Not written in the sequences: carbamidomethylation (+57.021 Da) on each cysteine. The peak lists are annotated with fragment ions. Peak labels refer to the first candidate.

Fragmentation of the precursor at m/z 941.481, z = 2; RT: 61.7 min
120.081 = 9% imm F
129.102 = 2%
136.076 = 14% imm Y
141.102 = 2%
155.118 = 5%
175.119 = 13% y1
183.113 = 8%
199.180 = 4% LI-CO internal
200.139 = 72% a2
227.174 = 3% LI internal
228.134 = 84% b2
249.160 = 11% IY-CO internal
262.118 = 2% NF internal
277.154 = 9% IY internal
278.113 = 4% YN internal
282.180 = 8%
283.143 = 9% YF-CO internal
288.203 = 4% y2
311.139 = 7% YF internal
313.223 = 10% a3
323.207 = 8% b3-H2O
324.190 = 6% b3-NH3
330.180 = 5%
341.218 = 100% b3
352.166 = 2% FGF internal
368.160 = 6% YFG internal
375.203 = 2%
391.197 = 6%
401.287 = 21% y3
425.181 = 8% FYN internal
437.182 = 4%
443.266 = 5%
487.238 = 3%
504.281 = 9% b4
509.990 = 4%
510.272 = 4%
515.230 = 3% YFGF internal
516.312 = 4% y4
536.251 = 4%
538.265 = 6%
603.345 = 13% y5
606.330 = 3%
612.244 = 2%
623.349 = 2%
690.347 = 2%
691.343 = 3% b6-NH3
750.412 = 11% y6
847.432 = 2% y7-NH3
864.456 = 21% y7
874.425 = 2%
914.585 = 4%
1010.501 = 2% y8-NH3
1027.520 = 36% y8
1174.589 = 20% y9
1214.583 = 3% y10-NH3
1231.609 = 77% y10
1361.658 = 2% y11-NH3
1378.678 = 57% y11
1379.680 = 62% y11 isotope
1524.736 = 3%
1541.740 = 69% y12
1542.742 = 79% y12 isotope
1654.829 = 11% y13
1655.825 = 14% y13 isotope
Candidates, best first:
1) NLIYFGFYNFSDLLR, high
Backbone bonds with an ion: 13 of 14; Source protein: Inositol 1,4,5-trisphosphate-gated calcium channel ITPR1 (ITPR1, Q14643); Protein positions: 873-887; Observed mass: 1880.947 Da; Order taken from the database: N1-L2

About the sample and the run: Sample organism: Homo sapiens. Proteins were proteolysed with trypsin. How were the ions fragmented? By HCD.